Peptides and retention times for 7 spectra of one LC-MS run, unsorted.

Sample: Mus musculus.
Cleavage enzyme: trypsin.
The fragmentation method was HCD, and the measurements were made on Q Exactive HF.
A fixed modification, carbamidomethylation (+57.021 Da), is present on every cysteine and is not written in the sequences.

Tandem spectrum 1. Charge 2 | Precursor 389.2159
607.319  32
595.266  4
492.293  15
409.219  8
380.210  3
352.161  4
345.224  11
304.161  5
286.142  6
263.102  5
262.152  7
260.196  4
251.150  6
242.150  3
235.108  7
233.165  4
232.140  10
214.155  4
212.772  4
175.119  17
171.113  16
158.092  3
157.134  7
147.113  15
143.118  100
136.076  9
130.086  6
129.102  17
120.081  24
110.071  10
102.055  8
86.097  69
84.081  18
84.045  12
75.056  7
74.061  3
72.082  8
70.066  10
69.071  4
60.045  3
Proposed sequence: GIDFIGR
Confidence in the match: 99%
Close rivals: nothing close
Peak identities: a2 = 143.12 | imm(L/I) = 86.10 | y5 = 607.32 | imm(F) = 120.08 | y1 = 175.12 | b2 = 171.11 | y4 = 492.29 | y3 = 345.22 | y2 = 232.14 | int DF-CO = 235.11 | b3 = 286.14 | y5²⁺ = 304.16 | int DF = 263.10 | precursor-H2O²⁺ = 380.21 | y1-NH3 = 158.09
Elution time: 48.1 minutes

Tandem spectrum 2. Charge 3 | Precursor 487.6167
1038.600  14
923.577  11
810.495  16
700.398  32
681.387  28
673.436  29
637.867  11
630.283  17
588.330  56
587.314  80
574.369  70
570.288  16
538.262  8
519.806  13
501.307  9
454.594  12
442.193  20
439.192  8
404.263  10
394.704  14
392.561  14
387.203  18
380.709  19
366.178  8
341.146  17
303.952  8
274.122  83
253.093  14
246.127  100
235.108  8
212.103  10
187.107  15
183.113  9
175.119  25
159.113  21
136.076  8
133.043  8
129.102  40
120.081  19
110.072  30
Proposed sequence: VSVHDLHVGITKR
Confidence in the match: 99%
Close rivals: nothing close
Peak identities: y5 = 574.37 | y10²⁺ = 588.33 | imm(H) = 110.07 | y6 = 673.44 | y12²⁺ = 681.39 | y1 = 175.12 | a2 = 159.11 | y7 = 810.50 | b2 = 187.11 | y10³⁺ = 392.56 | y9 = 1038.60 | b7²⁺ = 394.70 | y9²⁺ = 519.81 | y12³⁺ = 454.59 | y11²⁺ = 637.87 | y8 = 923.58 | y3 = 404.26 | int SVHD = 439.19 | b5 = 538.26 | int HDL = 366.18
Elution time: 27.2 minutes

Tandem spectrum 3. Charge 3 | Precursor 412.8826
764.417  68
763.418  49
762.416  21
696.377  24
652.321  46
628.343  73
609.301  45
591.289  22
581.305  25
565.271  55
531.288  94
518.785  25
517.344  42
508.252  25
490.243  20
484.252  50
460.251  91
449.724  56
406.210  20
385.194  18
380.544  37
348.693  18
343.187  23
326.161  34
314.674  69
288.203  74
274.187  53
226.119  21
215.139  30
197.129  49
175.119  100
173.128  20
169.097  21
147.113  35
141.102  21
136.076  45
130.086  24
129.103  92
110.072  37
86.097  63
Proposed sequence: SRYTTPAGEVR
Confidence in the match: 99%
Close rivals: nothing close
Peak identities: y1 = 175.12 | y5 = 531.29 | y4 = 460.25 | y6 = 628.34 | y6²⁺ = 314.67 | y2 = 274.19 | b5 = 609.30 | imm(Y) = 136.08 | b4 = 508.25 | a5 = 581.31 | b5-H2O = 591.29 | int PAG = 226.12 | b4-H2O = 490.24
Elution time: 17.8 minutes

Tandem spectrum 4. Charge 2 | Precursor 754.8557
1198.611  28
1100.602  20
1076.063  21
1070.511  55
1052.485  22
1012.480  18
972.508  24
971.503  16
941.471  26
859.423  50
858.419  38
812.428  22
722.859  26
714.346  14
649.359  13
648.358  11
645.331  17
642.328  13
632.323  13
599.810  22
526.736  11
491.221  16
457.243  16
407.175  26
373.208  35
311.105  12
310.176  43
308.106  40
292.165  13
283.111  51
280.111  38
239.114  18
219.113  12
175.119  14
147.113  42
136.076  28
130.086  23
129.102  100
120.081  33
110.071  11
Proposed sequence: M(ox)YKEEGLNAFYK
Confidence in the match: 99%
Close rivals: nothing close
Peak identities: y1-H2O = 129.10 | y9 = 1070.51 | a2 = 283.11 | y2 = 310.18 | y1 = 147.11 | imm(F) = 120.08 | imm(Y) = 136.08 | y10 = 1198.61 | y8 = 941.47 | precursor-CH4SO²⁺ = 722.86 | y1-NH3 = 130.09 | y7 = 812.43 | y10²⁺ = 599.81 | y3 = 457.24 | b8²⁺ = 491.22 | y2-H2O = 292.17 | y5 = 642.33 | b2 = 311.11 | int AF = 219.11 | b9²⁺ = 526.74
Further peaks fit a co-eluting peptide: CFVKLPEGTTPEK, charge 2, m/z 753.38; its peaks: b2 = 308.11 | y3 = 373.21 | b3 = 407.18 | y6 = 632.32 | y8 = 858.42 | y9 = 971.50
Elution time: 39.3 minutes

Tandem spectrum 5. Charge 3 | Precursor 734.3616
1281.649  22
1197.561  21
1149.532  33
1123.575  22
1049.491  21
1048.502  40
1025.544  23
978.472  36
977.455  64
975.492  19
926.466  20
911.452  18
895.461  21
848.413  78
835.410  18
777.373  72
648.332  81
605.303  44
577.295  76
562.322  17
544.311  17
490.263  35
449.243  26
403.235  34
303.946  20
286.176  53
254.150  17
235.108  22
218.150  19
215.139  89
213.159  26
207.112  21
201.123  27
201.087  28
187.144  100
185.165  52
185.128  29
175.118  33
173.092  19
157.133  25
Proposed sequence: TLAYLFSGAQTAEAEASSGGAAK
Confidence in the match: 99%
Close rivals: nothing close
Peak identities: a2 = 187.14 | b2 = 215.14 | y8 = 648.33 | y10 = 848.41 | y7 = 577.30 | y9 = 777.37 | y11 = 977.46 | b3 = 286.18 | y12 = 1048.50 | y6 = 490.26 | y5 = 403.24 | y13 = 1149.53 | int LA = 185.13 | int AE = 201.09 | y2-NH3 = 201.12 | b4 = 449.24 | int LA-CO = 157.13 | int AY = 235.11 | int AY-CO = 207.11 | y2 = 218.15 | int TA = 173.09 | b5 = 562.32 | b5-H2O = 544.31
Elution time: 69.7 minutes

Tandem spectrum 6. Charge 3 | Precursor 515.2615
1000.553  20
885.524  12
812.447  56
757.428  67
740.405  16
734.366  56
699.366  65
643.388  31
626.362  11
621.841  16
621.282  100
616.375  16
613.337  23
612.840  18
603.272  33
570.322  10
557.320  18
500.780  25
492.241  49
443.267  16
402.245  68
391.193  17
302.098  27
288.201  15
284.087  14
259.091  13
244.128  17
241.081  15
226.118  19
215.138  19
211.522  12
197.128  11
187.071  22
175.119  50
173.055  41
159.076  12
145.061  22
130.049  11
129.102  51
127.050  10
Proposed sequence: DGEEIDKNQINIR
Confidence in the match: 99%
Close rivals: nothing close
Peak identities: y3 = 402.25 | y6 = 757.43 | y1 = 175.12 | b2 = 173.06 | y5 = 643.39 | b3 = 302.10 | y8²⁺ = 500.78 | y10-H2O²⁺ 13C = 613.34 | int GE = 187.07 | a2 = 145.06 | y8 = 1000.55 | y9²⁺ = 557.32 | y10-H2O²⁺ = 612.84 | int DK = 244.13 | y7²⁺ = 443.27 | y10²⁺ = 621.84 | y6-NH3 = 740.41 | int EE-H2O = 241.08 | y2 = 288.20 | b3-H2O = 284.09 | int EE = 259.09 | y7 = 885.52 | int GE-CO = 159.08 | y5-NH3 = 626.36
Elution time: 35.3 minutes

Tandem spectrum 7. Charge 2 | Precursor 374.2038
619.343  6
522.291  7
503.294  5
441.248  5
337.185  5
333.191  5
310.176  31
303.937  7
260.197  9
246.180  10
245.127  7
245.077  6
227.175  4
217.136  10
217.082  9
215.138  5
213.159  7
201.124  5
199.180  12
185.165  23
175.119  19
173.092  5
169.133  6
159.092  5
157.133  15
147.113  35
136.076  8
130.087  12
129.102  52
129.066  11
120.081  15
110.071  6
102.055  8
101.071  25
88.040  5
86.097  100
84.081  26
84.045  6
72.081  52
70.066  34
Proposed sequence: GAPFEVK
Confidence in the match: 95%
Close rivals: nothing close
Peak identities: y1-H2O = 129.10 | imm(V) = 72.08 | y1 = 147.11 | imm(P) = 70.07 | y5²⁺ = 310.18 | imm(K-NH3) = 84.08 | a2 = 101.07 | imm(F) = 120.08 | y1-NH3 = 130.09 | b2 = 129.07 | y2 = 246.18 | imm(E) = 102.06 | y4 = 522.29 | imm(E-H2O) = 84.05 | y5 = 619.34
Elution time: 30.5 minutes